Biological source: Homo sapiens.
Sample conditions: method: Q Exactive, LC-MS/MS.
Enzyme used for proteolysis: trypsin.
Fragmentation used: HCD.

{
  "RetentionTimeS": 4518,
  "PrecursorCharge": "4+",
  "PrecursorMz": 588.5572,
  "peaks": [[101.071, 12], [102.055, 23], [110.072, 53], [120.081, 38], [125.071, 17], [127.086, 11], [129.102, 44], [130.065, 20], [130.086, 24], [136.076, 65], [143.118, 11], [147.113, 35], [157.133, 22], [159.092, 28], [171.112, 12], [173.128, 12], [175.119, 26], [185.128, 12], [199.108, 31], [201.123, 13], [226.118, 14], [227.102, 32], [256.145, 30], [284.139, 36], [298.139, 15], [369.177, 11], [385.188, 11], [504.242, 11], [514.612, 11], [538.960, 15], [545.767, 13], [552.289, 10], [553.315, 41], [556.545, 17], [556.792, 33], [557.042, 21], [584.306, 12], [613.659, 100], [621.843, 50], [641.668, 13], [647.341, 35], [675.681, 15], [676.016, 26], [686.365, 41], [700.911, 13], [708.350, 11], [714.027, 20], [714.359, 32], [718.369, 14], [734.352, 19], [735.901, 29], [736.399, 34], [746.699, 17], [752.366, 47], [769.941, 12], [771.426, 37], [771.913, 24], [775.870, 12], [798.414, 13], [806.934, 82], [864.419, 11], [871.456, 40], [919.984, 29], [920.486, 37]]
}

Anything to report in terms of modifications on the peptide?
No modifications to list.

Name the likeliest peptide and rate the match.
#1 AGPWTPEAAVEHPEAVRQLHR | 0.99

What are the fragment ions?
y16 3+ (613.659); y14 2+ (806.934); Imm-H (110.072); y10 2+ (621.843); y4 (553.315); y11 2+ (686.365); y15 2+ (871.456); y13 2+ (771.426); y16 2+ iso1 (920.486); y17 3+ (647.341); y12 2+ iso1 (736.399); y16 2+ (919.984); y12 2+ (735.901); Imm-W (159.092); y1 (175.119); Imm-E (102.055); int(PEA) (298.139); b3 (226.118); y14-NH3 2+ (798.414); a2 (101.071); int(PWT) (385.188); y13 3+ (514.612); int(PEAA) (369.177)

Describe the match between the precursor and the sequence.
The mass error is +2.8 ppm, as the calculated m/z is 588.5555.

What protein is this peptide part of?
Betaine--homocysteine S-methyltransferase 1 (BHMT, Q93088), residues 41 to 61.

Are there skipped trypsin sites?
Yes; the enzyme missed 1, after R17.